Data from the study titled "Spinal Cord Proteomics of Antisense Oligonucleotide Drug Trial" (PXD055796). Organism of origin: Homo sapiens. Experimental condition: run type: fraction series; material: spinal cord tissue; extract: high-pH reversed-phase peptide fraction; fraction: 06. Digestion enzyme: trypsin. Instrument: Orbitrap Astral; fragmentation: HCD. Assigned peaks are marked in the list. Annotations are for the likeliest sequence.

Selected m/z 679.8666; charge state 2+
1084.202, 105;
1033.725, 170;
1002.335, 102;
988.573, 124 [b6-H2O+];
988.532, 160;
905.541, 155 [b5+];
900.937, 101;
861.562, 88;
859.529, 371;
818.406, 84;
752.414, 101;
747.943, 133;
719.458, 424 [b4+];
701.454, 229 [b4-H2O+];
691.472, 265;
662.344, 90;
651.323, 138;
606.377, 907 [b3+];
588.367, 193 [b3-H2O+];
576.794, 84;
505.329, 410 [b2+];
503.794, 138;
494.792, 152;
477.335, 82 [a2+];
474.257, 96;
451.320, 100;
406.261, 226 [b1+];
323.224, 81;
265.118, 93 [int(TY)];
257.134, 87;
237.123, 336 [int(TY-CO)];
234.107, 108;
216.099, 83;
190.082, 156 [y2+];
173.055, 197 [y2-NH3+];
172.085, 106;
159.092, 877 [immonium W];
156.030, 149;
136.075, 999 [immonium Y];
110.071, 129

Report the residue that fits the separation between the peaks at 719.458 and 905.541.
It works out to 186.083, which fits tryptophan (W) (residue mass 186.079).

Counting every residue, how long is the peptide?
Number of residues: 9.

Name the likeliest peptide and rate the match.
[TMTpro]-TVTLWTYNG
Est. probability: 0.99

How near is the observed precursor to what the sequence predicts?
The computed m/z is 679.8674; the error is therefore -1.2 ppm.

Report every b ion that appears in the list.
b1, b2, b3, b4 and b5.